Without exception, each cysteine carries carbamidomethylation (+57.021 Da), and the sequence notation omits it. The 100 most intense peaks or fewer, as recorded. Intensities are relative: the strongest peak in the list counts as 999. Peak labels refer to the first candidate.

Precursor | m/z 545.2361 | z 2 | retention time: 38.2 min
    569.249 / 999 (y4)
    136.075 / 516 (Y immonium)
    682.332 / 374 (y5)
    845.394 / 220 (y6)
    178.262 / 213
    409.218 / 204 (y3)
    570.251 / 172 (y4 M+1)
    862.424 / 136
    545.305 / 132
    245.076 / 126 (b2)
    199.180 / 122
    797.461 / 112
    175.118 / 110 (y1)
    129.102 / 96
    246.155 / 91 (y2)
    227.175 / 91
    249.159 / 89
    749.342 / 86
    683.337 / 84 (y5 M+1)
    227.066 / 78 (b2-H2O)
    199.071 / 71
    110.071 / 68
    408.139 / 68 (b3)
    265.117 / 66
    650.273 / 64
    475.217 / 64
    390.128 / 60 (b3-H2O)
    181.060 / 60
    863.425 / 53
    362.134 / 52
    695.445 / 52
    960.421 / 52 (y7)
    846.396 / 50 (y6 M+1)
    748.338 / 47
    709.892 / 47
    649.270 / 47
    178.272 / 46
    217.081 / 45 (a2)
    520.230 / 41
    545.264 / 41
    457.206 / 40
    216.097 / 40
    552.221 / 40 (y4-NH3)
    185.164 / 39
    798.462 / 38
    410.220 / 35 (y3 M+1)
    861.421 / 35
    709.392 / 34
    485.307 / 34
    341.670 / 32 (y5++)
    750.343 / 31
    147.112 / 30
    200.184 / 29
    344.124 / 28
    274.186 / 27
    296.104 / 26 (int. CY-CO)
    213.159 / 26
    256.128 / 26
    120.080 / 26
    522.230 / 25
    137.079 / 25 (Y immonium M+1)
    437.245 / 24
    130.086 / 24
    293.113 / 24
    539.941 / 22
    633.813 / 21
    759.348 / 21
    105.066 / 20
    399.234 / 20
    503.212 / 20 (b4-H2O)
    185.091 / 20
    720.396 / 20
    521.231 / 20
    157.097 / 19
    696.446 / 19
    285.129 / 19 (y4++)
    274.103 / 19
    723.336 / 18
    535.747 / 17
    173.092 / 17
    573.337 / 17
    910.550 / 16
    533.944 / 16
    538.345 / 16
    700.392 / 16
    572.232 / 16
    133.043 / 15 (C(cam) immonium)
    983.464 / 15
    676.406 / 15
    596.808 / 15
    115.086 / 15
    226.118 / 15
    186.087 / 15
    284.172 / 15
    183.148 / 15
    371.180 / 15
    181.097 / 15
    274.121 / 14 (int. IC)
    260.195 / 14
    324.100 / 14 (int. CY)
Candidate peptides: {"EDYICYAR": "firm, 99%"}
Modifications: only the fixed ones
Mass error: -1.9 ppm
Share of listed intensity explained: 54%
Backbone bonds with an ion: 7 of 7
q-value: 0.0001
Protein: Neuronal cell adhesion molecule (NRCAM, A0A2I3LP58)
Location: 214-221
Observed mass: 1088.458 Da
Likely co-fragmented peptide: LIIVEGCQR (2+), giving 227.175 [b2], 520.230 [y4], 649.270 [y5], 748.338 [y6], 861.421 [y7]

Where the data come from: Recorded for this sample: organism: Papio (baboon). Protein digestion was performed with trypsin. Instrument: Orbitrap Fusion Lumos; fragmentation: HCD.